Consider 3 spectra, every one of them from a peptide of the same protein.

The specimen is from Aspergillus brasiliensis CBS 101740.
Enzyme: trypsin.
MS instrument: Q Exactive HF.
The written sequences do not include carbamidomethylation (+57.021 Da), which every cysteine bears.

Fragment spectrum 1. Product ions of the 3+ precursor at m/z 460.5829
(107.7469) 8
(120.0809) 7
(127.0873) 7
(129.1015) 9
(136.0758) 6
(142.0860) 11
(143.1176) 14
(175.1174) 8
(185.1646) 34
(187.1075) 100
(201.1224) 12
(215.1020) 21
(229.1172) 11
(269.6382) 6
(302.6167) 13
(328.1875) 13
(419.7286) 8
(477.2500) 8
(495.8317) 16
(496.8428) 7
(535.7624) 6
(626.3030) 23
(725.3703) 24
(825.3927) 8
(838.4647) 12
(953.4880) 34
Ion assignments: 129.1015 y1-H2O | 136.0758 immonium Y | 187.1075 a2 | 201.1224 internal ID-CO | 215.1020 b2 | 229.1172 internal ID | 328.1875 internal VID | 419.7286 y6++ | 477.2500 y7++ | 626.3030 y4 | 725.3703 y5 | 838.4647 y6 | 953.4880 y7
Candidates, best first:
  DVVIDIVCYRK - confident

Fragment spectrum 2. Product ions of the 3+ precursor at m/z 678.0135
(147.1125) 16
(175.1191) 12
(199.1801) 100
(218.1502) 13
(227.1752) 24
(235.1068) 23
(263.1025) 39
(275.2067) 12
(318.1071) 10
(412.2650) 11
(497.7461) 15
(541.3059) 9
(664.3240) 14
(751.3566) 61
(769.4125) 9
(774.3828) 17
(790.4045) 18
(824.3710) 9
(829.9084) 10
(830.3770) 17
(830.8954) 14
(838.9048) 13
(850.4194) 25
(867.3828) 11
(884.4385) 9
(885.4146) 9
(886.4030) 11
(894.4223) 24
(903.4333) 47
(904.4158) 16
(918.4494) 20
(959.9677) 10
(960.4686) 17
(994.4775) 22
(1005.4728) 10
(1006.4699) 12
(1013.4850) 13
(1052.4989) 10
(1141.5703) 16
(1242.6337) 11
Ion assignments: 147.1125 y1 | 199.1801 a2 | 227.1752 b2 | 275.2067 y2 | 412.2650 y3 | 541.3059 y4 | 769.4125 y6 | 774.3828 y13++ | 790.4045 b7 | 829.9084 y14-H2O++ | 838.9048 y14++ | 884.4385 y7 | 894.4223 y15-H2O++ | 903.4333 y15++ | 959.9677 y16++ | 960.4686 y16++ isotope | 1013.4850 y8 | 1141.5703 y9 | 1242.6337 y10
Candidates, best first:
  LIEEGTFTKEDIDEHKK - confident

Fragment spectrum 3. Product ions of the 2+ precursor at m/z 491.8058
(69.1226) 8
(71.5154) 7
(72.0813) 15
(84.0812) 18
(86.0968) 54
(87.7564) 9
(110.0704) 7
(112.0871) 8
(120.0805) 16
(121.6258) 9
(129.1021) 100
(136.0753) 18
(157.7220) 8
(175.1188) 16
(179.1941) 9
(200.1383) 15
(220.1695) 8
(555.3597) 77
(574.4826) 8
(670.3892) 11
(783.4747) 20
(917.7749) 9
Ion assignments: 84.0812 immonium K-NH3 | 86.0968 immonium L/I | 112.0871 immonium R-NH3 | 175.1188 y1 | 200.1383 b2 | 555.3597 y5 | 670.3892 y6 | 783.4747 y7
Candidates, best first:
  AKIDPLGIR - confident

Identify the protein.
2-oxoglutarate dehydrogenase, mitochondrial (ASPBRDRAFT_43970, A0A1L9UH99).

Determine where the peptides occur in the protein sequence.
AKIDPLGIR (171-179), DVVIDIVCYRK (526-536), LIEEGTFTKEDIDEHKK (570-586).

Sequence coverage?
Covered: 37 of 1053 residues = 4%.